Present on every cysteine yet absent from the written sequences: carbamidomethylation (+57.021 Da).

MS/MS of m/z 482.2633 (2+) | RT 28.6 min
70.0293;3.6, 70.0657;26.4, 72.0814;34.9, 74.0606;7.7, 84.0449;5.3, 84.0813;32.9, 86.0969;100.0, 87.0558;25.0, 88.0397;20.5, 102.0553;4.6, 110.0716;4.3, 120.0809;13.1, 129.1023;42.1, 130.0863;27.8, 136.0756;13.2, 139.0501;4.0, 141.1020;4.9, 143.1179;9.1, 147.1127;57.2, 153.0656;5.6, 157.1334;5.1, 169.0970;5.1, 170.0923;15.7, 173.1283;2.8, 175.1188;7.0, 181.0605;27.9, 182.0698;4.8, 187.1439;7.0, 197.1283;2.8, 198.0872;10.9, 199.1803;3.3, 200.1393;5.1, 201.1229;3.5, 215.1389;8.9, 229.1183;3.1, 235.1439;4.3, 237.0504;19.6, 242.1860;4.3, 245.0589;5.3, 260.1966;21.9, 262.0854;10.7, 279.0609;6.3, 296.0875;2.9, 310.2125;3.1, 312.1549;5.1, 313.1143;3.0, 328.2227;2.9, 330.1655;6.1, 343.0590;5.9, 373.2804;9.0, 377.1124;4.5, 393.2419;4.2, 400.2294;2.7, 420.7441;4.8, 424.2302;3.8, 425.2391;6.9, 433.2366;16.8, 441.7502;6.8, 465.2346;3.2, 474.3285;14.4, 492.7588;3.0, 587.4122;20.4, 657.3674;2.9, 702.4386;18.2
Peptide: NM[Oxidation]DLTLLK [0.99]
Modified residues: oxidation on M2
Elemental formula: C41H74N10O14S
Theoretical neutral mass: 962.5107 Da
Precursor error: +1.4 ppm
From protein: UDP-glucose 6-dehydrogenase (Cthe_1352, A3DF55)
Position in protein: 404-411
Neutral mass: 962.512 Da
Order taken from the database: none
Marked peaks: 86.10 immonium L/I, 147.11 y1, 129.10 y1-18, 84.08 immonium K-17, 130.09 y1-17, 87.06 a1, 260.20 y2, 88.04 immonium D, 587.41 y5, 702.44 y6, 474.33 y4, 198.09 b2-64, 262.09 b2, 373.28 y3, 215.14 LT internal, 74.06 immonium T, 187.14 LT-28 internal, 425.24 y7^2, 330.17 DLT internal, 245.06 b2-17, 312.15 DLT-18 internal, 377.11 b3, 242.19 y2-18, 393.24 y7-64^2, 201.12 DL-28 internal, 310.21 LTL-18 internal, 229.12 DL internal, 313.11 b3-64, 328.22 LTL internal, 197.13 LT-18 internal

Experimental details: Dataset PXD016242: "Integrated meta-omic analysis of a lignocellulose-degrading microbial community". The sample: organism: SEM1b microbial consortium (Ruminiclostridium thermocellum, Coprothermobacter proteolyticus, Methanothermobacter thermautotrophicus and others); material: cells from culture; medium: spruce cellulose medium; time: 23 h. Proteolysis was carried out with trypsin. These are HCD spectra acquired on Q Exactive.